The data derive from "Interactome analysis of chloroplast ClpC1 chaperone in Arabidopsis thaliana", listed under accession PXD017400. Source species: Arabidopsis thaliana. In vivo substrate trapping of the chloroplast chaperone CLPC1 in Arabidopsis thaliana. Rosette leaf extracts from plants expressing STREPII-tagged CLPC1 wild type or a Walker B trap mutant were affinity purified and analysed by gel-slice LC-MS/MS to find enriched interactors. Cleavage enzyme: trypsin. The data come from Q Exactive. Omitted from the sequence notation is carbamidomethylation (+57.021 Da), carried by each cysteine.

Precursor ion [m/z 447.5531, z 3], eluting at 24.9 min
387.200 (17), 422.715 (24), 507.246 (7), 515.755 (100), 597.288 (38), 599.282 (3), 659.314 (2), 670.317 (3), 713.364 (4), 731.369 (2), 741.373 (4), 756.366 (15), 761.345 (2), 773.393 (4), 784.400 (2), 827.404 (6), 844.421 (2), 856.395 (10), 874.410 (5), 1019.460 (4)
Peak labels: y6²⁺ at 387.200 | y7²⁺ at 422.715 | y8-NH3²⁺ at 507.246 | y8²⁺ at 515.755 | y9²⁺ at 597.288 | y5-NH3 at 659.314 | y6-NH3 at 756.366 | y6 at 773.393 | y7-NH3 at 827.404 | y7 at 844.421
Best hit: FYWAPTREDR
Posterior probability: 90%
Other candidates: n/a
Molecular formula: C62H85N17O17 | Monoisotopic mass: 1339.6309 Da | Intensity explained: 85% | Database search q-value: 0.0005